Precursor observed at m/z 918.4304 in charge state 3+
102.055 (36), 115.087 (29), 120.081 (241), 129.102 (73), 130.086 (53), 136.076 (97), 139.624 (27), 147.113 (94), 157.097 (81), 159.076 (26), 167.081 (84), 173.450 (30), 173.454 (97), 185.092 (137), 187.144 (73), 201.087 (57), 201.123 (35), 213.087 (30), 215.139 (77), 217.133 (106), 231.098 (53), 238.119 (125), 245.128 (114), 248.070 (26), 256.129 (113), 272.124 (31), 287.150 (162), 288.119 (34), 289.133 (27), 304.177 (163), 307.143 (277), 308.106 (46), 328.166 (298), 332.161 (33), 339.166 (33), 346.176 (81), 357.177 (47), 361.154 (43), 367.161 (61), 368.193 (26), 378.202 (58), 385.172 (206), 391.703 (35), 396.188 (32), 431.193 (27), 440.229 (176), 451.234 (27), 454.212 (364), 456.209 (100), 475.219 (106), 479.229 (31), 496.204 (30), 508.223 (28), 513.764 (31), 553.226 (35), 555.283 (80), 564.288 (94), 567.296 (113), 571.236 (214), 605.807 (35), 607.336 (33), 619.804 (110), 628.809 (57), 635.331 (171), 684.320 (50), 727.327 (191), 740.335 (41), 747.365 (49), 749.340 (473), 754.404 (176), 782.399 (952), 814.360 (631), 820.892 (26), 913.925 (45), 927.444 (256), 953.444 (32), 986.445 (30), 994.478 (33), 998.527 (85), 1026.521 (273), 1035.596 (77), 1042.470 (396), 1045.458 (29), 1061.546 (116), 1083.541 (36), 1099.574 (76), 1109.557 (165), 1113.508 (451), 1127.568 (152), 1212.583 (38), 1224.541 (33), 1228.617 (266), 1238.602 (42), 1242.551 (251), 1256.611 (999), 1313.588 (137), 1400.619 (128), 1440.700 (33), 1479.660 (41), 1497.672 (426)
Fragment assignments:
  147.113 y1
  307.143 y2
  454.212 y3
  567.296 y4
  727.327 y5
  814.360 y6
  927.444 y7
  1042.470 y8
  1113.508 y9
  1242.551 y10
  1313.588 y11
  1400.619 y12
  1497.672 y13
  749.340 y13 2+
  986.445 y17 2+
  304.177 b2
  635.331 b5
  782.399 b6
  391.703 b6 2+
  440.229 b7 2+
  1026.521 b8
  513.764 b8 2+
  1127.568 b9
  564.288 b9 2+
  1256.611 b10
  628.809 b10 2+
  1440.700 b12
  820.892 b14 2+
  913.925 b16 2+
  129.102 y1-H2O
  130.086 y1-NH3
  289.133 y2-H2O
  1224.541 y10-H2O
  1479.660 y13-H2O
  740.335 y13-H2O 2+
  287.150 b2-NH3
  1109.557 b9-H2O
  555.283 b9-H2O 2+
  1238.602 b10-H2O
  619.804 b10-H2O 2+
  747.365 b13-H2O 2+
  607.336 a5
  754.404 a6
  998.527 a8
  1099.574 a9
  1228.617 a10
  157.097 internal PS-CO
  159.076 internal SA
  167.081 internal PS-H2O
  185.092 internal PS
  201.087 internal AE
  201.123 internal IS
  213.087 internal TE-H2O
  217.133 internal FP-CO
  231.098 internal TE
  238.119 internal PSA-H2O
  245.128 internal FP
  248.070 internal SC[Carbamidomethyl]
  256.129 internal PSA
  272.124 internal AEA
  288.119 internal SAE
  308.106 internal FC[Carbamidomethyl]
  328.166 internal PFT-H2O
  332.161 internal PSF
  346.176 internal PFT
  361.154 internal ISC[Carbamidomethyl]
  385.172 internal EPSA
  456.209 internal PSAEA
  475.219 internal PFTE
  479.229 internal PSFF
  508.223 internal SC[Carbamidomethyl]IF
  571.236 internal PSAEAD
  102.055 imm. E
  120.081 imm. F
Proposed peptide: FRPSFFPFTEPSAEADISC[Carbamidomethyl]IFC[Carbamidomethyl]K (almost certain, 99%)
Modifications: carbamidomethylation on C19 and carbamidomethylation on C22; Chemical formula: C127H181N29O36S2; Error: +1.0 ppm; Bond coverage: 19 of 22; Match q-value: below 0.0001; Species: Sulfurospirillum multivorans; Observed mass: 2752.269 Da; Order taken from the database: F1-R2, P3-F5

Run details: Organisms in this study: Sulfurospirillum multivorans and Sulfurospirillum cavolei NBRC 109482. Conditions of this sample: material: cells; extract: crude extract, short SDS gel cleanup. Digestion of the proteins employed trypsin. Instrument: Orbitrap Fusion (fragmentation by HCD).